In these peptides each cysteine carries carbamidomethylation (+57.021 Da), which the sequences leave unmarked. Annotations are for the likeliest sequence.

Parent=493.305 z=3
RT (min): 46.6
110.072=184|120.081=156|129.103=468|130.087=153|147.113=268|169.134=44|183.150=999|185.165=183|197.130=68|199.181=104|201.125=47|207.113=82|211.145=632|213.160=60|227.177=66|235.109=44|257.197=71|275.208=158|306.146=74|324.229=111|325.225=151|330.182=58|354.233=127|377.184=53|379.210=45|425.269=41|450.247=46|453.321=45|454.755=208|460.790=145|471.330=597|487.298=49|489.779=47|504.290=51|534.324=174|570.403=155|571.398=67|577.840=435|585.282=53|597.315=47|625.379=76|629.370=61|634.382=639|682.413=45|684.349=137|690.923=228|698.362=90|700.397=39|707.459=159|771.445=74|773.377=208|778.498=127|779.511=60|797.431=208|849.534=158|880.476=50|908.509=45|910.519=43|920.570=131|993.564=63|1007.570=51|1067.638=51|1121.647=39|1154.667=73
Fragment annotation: 147.11 = y1, 275.21 = y2, 471.33 = y4, 570.40 = y5, 707.46 = y6, 354.23 = y6++, 778.50 = y7, 849.53 = y8, 425.27 = y8++, 920.57 = y9, 460.79 = y9++, 1067.64 = y10, 534.32 = y10++, 1154.67 = y11, 577.84 = y11++, 634.38 = y12++, 690.92 = y13++, 211.15 = b2, 324.23 = b3, 629.37 = b6, 771.45 = b8, 908.51 = b9, 454.76 = b9++, 1007.57 = b10, 504.29 = b10++, 129.10 = y1-H2O, 130.09 = y1-NH3, 257.20 = y2-H2O, 453.32 = y4-H2O, 625.38 = y12-H2O++, 682.41 = y13-NH3++, 183.15 = a2, 487.30 = prec-H2O+++, 169.13 = internal-VP-CO, 197.13 = internal-VP, 199.18 = internal-LL-CO, 201.13 = internal-LS, 207.11 = internal-SF-CO, 227.18 = internal-LL, 235.11 = internal-SF, 306.15 = internal-SFA, 325.23 = internal-PVK, 377.18 = internal-SFAA, 379.21 = internal-AAHV, 110.07 = imm. H, 120.08 = imm. F
Top hit: PLLSFAAAHVPVKK
Confidence in the match: 0.99
PTMs: none
Elemental formula: C71H116N18O16
Monoisotopic mass: 1476.8817 Da
Bond coverage: 12 of 13
Protein: Ectonucleoside triphosphate diphosphohydrolase 7 (ENTPD7, Q9NQZ7)
Location: 150-163
Protein's organism: Homo sapiens
Observed mass: 1476.893 Da

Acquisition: Biological source: Homo sapiens. Proteins were subjected to digestion with trypsin. Ions fragmented via HCD.